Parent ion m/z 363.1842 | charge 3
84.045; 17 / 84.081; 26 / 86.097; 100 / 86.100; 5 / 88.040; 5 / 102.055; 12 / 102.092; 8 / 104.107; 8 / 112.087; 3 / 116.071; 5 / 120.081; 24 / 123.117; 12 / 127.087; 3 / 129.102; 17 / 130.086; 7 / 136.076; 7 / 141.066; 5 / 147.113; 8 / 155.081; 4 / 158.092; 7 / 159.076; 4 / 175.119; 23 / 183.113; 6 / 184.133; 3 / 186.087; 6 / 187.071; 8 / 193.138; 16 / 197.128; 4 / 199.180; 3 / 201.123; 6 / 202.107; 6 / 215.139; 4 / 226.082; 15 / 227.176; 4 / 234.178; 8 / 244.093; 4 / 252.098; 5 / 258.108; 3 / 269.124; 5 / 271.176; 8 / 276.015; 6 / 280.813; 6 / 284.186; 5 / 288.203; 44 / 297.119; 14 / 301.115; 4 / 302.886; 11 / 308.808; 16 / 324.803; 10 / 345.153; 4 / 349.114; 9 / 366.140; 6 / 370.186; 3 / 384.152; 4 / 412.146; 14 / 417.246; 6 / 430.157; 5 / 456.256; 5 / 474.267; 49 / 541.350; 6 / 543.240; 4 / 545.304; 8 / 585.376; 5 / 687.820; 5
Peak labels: 175.119 is y1 +R | 288.203 is y2 +L | 417.246 is y3 +E | 474.267 is y4 +G | 545.304 is y5 +A | 244.093 is b2 +EN | 430.157 is b4 +AD | 543.240 is b5 +L | 158.092 is y1-17 | 271.176 is y2-17 | 456.256 is y4-18 | 226.082 is b2-18 | 297.119 is b3-18 | 412.146 is b4-18 | 102.055 is a1 | 159.076 is int(AD-28) | 186.087 is int(NA) | 187.071 is int(AD) | 258.108 is int(AGE) | 301.115 is int(NAD) | 84.045 is immonium E-18 | 86.097 is immonium L/I | 88.040 is immonium D | 112.087 is immonium R-17
Peptide call: ENADLAGELR [0.99]
PTMs: none
Calculated monoisotopic mass: 1086.5306 Da
Error: +0.2 ppm
Explained intensity: 55%
Cleavages seen: 7 of 9
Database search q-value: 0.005
Species: Mus musculus

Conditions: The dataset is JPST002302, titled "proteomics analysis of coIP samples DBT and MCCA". Source organism: Mus musculus. Protein cleavage by trypsin. The measurements used Q Exactive as the mass spectrometer and HCD for fragmentation.